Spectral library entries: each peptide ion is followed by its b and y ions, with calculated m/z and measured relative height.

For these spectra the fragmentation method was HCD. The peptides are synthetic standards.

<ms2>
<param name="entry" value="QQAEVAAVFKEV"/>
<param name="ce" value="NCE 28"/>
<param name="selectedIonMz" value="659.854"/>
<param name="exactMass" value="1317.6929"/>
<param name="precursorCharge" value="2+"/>
<mz_array>1201.621 1190.642 1062.583 991.546 944.484 862.503 797.415 763.435 698.347 692.398 627.310 621.361 601.314 595.824 556.273 531.795 522.292 496.277 457.204 375.224 328.162 257.124 247.129 118.086</mz_array>
<intensity_array>0.01 0.02 0.61 0.26 0.09 0.49 0.15 1.00 0.14 0.55 0.07 0.46 0.26 0.01 0.09 0.02 0.97 0.02 0.11 0.79 0.13 0.53 0.11 0.10</intensity_array>
<annotation>"b11" "y11" "y10" "y9" "b9" "y8" "b8" "y7" "b7" "y6" "b6" "y5" "b11^2" "y11^2" "b5" "y10^2" "y4" "y9^2" "b4" "y3" "b3" "b2" "y2" "y1"</annotation>
</ms2>

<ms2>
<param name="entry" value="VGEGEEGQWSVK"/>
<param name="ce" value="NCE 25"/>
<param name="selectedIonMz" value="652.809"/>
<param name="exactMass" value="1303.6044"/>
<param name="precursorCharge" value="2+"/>
<mz_array>1205.543 1158.506 1148.522 1059.438 1019.479 972.406 962.458 833.415 786.326 704.373 658.268 647.351 603.275 601.246 574.765 519.293 510.243 481.733 472.204 417.211 343.161 333.213 286.140 246.181 157.097 147.113</mz_array>
<intensity_array>0.44 0.06 0.17 0.05 0.90 0.08 0.23 0.82 0.09 1.00 0.03 0.13 0.72 0.19 0.45 0.49 0.11 0.02 0.25 0.03 0.19 0.68 0.70 0.26 0.71 0.53</intensity_array>
<annotation>"y11" "b11" "y10" "b10" "y9" "b9" "y8" "y7" "b8" "y6" "b7" "y5" "y11^2" "b6" "y10^2" "y4" "y9^2" "y8^2" "b5" "y7^2" "b4" "y3" "b3" "y2" "b2" "y1"</annotation>
</ms2>

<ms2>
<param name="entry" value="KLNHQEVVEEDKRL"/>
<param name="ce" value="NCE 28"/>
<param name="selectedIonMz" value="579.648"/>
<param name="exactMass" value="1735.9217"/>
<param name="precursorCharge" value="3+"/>
<mz_array>1116.589 1077.569 987.547 948.526 888.479 849.458 789.410 750.389 748.379 691.357 661.323 660.367 622.828 621.347 603.809 558.798 539.288 531.325 494.277 493.288 474.767 444.743 425.233 416.298 395.209 375.698 356.229 330.687 311.177 288.203 266.166 247.148 242.186 208.653 132.102</mz_array>
<intensity_array>0.04 0.03 0.08 0.09 0.48 0.27 0.76 0.18 0.40 0.23 0.29 0.40 0.10 0.06 0.08 0.05 0.32 0.22 0.12 0.14 0.56 0.27 1.00 0.60 0.18 0.54 0.05 0.09 0.05 0.04 0.13 0.02 0.06 0.07 0.03</intensity_array>
<annotation>"y9" "b9" "y8" "b8" "y7" "b7" "y6" "b6" "y12^2" "y11^2" "b11^2" "y5" "y10^2" "b5" "b10^2" "y9^2" "b9^2" "y4" "y8^2" "b4" "b8^2" "y7^2" "b7^2" "y3" "y6^2" "b6^2" "b3" "y5^2" "b5^2" "y2" "y4^2" "b4^2" "b2" "y3^2" "y1"</annotation>
</ms2>

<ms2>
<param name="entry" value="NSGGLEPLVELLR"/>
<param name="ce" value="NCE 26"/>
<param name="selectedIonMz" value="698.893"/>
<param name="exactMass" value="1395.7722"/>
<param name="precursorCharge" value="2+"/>
<mz_array>1195.704 1138.683 1081.662 968.578 867.457 839.535 742.482 641.872 629.398 598.356 558.252 530.330 484.792 429.209 420.271 401.287 316.125 288.203 259.104 202.082 175.119</mz_array>
<intensity_array>0.19 0.11 0.09 0.40 0.02 1.00 0.02 0.03 0.04 0.02 0.16 0.09 0.01 0.13 0.04 0.03 0.13 0.02 0.04 0.18 0.02</intensity_array>
<annotation>"y11" "y10" "y9" "y8" "b9" "y7" "y6" "y12^2" "y5" "y11^2" "b6" "y4" "y8^2" "b5" "y7^2" "y3" "b4" "y2" "b3" "b2" "y1"</annotation>
</ms2>

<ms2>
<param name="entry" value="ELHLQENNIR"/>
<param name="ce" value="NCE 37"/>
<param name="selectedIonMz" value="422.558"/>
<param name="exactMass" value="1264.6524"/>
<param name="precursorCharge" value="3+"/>
<mz_array>886.474 773.390 645.331 621.336 516.289 402.246 380.193 288.203 175.119</mz_array>
<intensity_array>0.04 0.04 0.13 0.04 0.38 0.47 0.32 0.57 1.00</intensity_array>
<annotation>"y7" "y6" "y5" "b5" "y4" "y3" "b3" "y2" "y1"</annotation>
</ms2>

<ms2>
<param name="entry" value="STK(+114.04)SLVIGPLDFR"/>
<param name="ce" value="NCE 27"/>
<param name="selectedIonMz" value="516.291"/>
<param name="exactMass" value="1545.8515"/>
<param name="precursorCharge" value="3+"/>
<mz_array>916.525 900.515 843.493 817.457 730.409 704.373 679.893 647.351 631.341 550.298 518.257 450.761 437.214 431.225 422.250 409.232 365.708 352.690 324.179 322.187 316.174 189.087 175.119</mz_array>
<intensity_array>0.02 0.06 0.09 0.31 0.65 1.00 0.02 0.65 0.19 0.16 0.02 0.01 0.12 0.03 0.01 0.09 0.03 0.24 0.53 0.25 0.02 0.02 0.02</intensity_array>
<annotation>"y8" "b8" "b7" "y7" "b6" "y6" "y11^2" "y5" "b5" "y4" "b4" "b8^2" "y3" "b3" "b7^2" "y7^2" "b6^2" "y6^2" "y5^2" "y2" "b5^2" "b2" "y1"</annotation>
</ms2>

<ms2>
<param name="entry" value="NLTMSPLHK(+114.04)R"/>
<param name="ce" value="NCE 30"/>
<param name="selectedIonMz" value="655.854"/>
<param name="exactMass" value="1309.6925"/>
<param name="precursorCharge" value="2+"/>
<mz_array>1083.573 982.525 851.485 764.453 598.832 554.316 547.254 542.290 491.766 426.246 417.257 382.730 329.182 228.134 175.119</mz_array>
<intensity_array>0.86 0.73 0.79 1.00 0.23 0.08 0.11 0.74 0.12 0.18 0.11 0.13 0.28 0.48 0.13</intensity_array>
<annotation>"y8" "y7" "y6" "y5" "y9^2" "y3" "b5" "y8^2" "y7^2" "y6^2" "y2" "y5^2" "b3" "b2" "y1"</annotation>
</ms2>